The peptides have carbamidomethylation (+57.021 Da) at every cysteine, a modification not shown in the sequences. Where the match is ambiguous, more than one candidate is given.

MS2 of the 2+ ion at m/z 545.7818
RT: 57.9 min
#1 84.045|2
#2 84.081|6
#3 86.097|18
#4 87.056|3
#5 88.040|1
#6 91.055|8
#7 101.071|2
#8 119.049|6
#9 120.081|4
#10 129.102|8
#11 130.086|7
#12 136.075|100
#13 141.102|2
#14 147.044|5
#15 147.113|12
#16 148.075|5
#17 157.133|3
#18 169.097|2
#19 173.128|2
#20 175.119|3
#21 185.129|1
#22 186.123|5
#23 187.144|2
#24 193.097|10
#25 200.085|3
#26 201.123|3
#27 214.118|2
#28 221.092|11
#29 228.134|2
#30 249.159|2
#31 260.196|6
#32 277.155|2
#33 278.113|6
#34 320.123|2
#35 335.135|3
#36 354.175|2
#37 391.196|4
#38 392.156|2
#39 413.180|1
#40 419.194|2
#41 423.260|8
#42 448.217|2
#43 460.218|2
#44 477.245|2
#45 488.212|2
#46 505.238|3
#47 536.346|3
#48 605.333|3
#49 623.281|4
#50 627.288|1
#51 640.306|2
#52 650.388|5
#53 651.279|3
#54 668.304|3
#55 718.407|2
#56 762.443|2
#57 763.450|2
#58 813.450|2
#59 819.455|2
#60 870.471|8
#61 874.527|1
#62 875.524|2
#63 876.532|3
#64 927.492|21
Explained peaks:
* 147.113 = y1 +K
* 260.196 = y2 +L
* 423.260 = y3 +Y
* 536.346 = y4 +L
* 650.388 = y5 +N
* 813.450 = y6 +Y
* 870.471 = y7 +G
* 927.492 = y8 +G
* 221.092 = b2 +YG
* 278.113 = b3 +G
* 668.304 = b6 +YNL
* 129.102 = y1-H2O
* 130.086 = y1-NH3
* 651.279 = b6-NH3
* 193.097 = a2
* 640.306 = a6
* 228.134 = internal NL
* 249.159 = internal LY-CO
* 277.155 = internal LY
* 335.135 = internal GYN
* 391.196 = internal YNL
* 392.156 = internal GGYN
* 448.217 = internal GYNL
* 84.081 = Imm-K-NH3
* 86.097 = Imm-L/I
* 87.056 = Imm-N
* 136.075 = Imm-Y
Ranking:
1. YGGYNLYLK - 99%
Mods: none | Monoisotopic mass: 1089.5495 Da | Precursor error: -0.4 ppm | Bonds covered: 8 of 8 | Protein's organism: Segatella baroniae

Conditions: The sample analysed here came from Segatella baroniae B14. Conditions of this sample: strain: B14; material: cells; medium: M2-B. The digestion used trypsin. Setup: Q Exactive HF, HCD.